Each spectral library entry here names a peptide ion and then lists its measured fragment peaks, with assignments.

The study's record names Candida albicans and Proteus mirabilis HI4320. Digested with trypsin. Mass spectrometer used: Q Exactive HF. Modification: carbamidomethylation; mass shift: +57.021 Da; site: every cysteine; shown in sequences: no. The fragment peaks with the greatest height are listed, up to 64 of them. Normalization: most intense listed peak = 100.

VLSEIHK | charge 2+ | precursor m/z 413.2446
120.081/19
129.102/45 y(1)-H2O
130.086/25 y(1)-NH3
136.075/10
143.118/7
147.113/23 y(1)
156.076/33
166.060/7
169.133/7
171.076/9
173.128/9
175.119/32
185.091/11
185.164/100 a(2)
189.087/8 internal SE-CO
199.108/8
213.159/19 b(2)
217.081/18 internal SE
218.481/6
223.154/13 internal IH-CO
227.104/8
230.189/6
234.123/10
239.088/13
251.150/26 internal IH
266.160/44 y(2)-H2O
267.113/8
269.161/7
284.171/77 y(2)
302.805/11
312.156/7 internal LSE-H2O
330.164/7 internal LSE
397.255/19 y(3)
439.229/15
467.224/27 internal SEIH
485.233/11
501.245/9
552.318/8
553.594/7
565.323/10
586.342/7
613.330/51 y(5)
726.410/18 y(6)
Conf.: almost certain, 98%

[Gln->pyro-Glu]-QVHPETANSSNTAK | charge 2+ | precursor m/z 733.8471
129.102/25 y(1)-H2O
130.086/20 y(1)-NH3
133.044/4
147.113/26 y(1)
166.062/3
175.119/11
178.061/4
183.113/4 a(2)
195.089/12
198.087/4 internal NT-H2O
199.108/8 internal PE-CO
200.140/5 y(2)-H2O
216.098/3 internal NT
218.150/26 y(2)
227.103/10 internal PE
235.119/7 internal HP
241.131/4
251.150/3
265.133/4
304.176/5
319.198/10 y(3)
320.171/44 a(3)
320.210/3
328.154/5
343.210/3
348.167/100 b(3)
381.179/4
430.301/3
433.244/6 y(4)
513.230/5 internal PETAN
520.271/7 y(5)
546.272/4 a(5)
572.292/3
574.266/13 b(5)
575.260/4
583.241/3
600.266/4 internal PETANS
607.305/9 y(6)
620.290/3 y(12)-NH3²⁺
657.297/5 b(6)-H2O
669.405/25
675.309/8 b(6)
715.389/5
721.347/9 y(7)
728.334/5 b(7)-H2O
746.347/5 b(7)
792.385/8 y(8)
801.342/4
832.349/7
860.383/13 b(8)
875.426/4 y(9)-H2O
893.438/13 y(9)
947.437/4
1016.438/4 b(10)-H2O
1017.440/4 b(10)-H2O 13C
1022.477/8 y(10)
1062.424/3
1090.429/6
1101.509/4 y(11)-H2O
1102.505/5 y(11)-NH3
1119.533/36 y(11)
1121.505/3
1131.480/4 b(11)-NH3
1148.500/5 b(11)
Conf.: almost certain, 99%